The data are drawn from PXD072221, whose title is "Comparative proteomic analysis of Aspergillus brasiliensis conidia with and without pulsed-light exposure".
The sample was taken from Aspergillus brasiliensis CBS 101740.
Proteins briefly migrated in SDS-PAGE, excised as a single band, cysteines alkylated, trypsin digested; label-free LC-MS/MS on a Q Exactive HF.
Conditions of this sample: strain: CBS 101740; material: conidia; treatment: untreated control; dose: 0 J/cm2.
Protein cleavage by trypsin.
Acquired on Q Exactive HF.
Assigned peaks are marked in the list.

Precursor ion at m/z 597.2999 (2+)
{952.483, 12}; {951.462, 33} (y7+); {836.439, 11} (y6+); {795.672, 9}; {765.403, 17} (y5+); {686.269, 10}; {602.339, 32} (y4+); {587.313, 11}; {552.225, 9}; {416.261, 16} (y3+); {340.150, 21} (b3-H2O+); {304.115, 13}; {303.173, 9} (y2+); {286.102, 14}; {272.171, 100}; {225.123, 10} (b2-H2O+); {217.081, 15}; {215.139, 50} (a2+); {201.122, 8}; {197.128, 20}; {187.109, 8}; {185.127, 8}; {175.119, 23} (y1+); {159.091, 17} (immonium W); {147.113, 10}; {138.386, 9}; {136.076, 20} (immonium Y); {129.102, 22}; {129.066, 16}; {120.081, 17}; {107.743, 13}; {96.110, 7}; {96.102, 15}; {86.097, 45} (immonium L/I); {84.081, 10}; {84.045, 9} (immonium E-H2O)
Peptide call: EIDAYWLQR
How sure: confident, 99%
Mods: none; Molecular formula: C55H80N14O16; Error: -2.0 ppm; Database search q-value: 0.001; From protein: RNA helicase (ASPBRDRAFT_42964, A0A1L9UIZ0); Location: 305-313; Residues the ladder does not order: E1-I2